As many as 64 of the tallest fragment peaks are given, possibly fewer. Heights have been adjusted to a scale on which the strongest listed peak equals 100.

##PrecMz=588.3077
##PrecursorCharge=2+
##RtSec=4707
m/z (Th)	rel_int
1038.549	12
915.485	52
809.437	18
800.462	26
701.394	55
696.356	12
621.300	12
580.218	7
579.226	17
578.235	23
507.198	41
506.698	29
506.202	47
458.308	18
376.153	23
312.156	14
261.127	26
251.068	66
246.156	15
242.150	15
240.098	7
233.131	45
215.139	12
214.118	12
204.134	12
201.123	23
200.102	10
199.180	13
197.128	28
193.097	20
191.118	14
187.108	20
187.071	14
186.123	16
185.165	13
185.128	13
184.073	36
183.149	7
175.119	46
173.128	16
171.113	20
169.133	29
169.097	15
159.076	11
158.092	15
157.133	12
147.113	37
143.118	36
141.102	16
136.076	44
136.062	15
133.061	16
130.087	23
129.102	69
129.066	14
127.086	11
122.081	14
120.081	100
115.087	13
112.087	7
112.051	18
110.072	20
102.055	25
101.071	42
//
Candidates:
* M(+15.99)LDVGADVLAR (prob. 0.99)
Backbone bonds with an ion: 6 of 10 | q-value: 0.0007 | Protein match: Chromo domain-containing protein (D9Q98_008091, A0A9D4YSS0) | Organism: Chlorella vulgaris
Annotation:
701.394	y7
915.485	y9
175.119	y1
233.131	a2
197.128	b2-CH4SO
800.462	y8
261.127	b2
376.153	b3
458.308	y4
158.092	y1-NH3
246.156	y2
312.156	b3-CH4SO
112.087	R-NH3 immonium

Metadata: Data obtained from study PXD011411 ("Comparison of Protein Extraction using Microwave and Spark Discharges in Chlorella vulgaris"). The analysed material came from Chlorella vulgaris. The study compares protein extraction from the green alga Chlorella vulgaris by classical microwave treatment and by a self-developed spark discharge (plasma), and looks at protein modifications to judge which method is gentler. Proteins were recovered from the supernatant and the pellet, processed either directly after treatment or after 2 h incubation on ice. Sample conditions: material: whole cells; treatment: spark discharge; extract: pellet; time: directly processed. The enzyme used for digestion was trypsin. Acquired on Q Exactive with HCD.